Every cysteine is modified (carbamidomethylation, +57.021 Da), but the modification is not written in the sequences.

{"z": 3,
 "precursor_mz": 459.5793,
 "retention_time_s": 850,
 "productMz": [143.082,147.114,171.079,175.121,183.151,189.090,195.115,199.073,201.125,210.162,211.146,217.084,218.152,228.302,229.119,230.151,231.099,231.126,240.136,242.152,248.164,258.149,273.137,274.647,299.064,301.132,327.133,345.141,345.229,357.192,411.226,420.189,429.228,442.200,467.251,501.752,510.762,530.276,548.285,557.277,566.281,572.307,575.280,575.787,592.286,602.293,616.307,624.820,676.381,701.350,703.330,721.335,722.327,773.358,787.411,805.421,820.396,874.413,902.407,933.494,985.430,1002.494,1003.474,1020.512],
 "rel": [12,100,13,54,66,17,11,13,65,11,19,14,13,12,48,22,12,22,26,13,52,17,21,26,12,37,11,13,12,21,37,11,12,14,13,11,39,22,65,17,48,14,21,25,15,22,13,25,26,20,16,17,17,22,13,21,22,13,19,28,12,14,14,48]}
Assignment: KVESGAEKHYTK (confident)
Formula: C60H97N17O20 | Calculated monoisotopic mass: 1375.7096 Da | Mass error: +4.7 ppm | Share of listed intensity explained: 65% | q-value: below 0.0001 | Measured neutral mass: 1375.716 Da | Order not shown by the fragments: G5-A6
Explained peaks: 147.11 y1 | 548.29 y4 | 201.13 internal VE-CO | 248.16 y2 | 229.12 internal VE | 566.28 y10-H2O(2+) | 1020.51 y9 | 510.76 y9(2+) | 301.13 internal HY | 411.23 y3 | 933.49 y8 | 676.38 y5 | 240.14 internal EK-H2O | 274.65 y4(2+) | 624.82 y11(2+) | 230.15 y2-H2O | 530.28 y4-H2O | 273.14 internal HY-CO | 575.28 y10(2+) | 805.42 y6 | 701.35 b7 | 211.15 b2-NH3 | 258.15 internal EK | 189.09 internal ES-CO | 572.31 b6 | 1002.49 y9-H2O | 217.08 internal ES | 199.07 internal ES-H2O | 467.25 y8(2+) | 787.41 y6-H2O | 616.31 y11-NH3(2+) | 345.14 internal ESGA | 429.23 internal KHY | 501.75 y9-H2O(2+) | 210.16 b2-H2O

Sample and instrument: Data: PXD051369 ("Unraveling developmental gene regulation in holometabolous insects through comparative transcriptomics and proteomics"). The sample derives from Bombyx mori. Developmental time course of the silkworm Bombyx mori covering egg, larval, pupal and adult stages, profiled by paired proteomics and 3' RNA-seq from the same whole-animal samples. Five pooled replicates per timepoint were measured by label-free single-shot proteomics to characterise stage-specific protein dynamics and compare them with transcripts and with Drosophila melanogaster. Experimental condition: material: whole animal; time: egg, freshly laid (white); stage: egg. The peptides result from digestion with trypsin. Instrument = Orbitrap Exploris 480; fragmentation = HCD.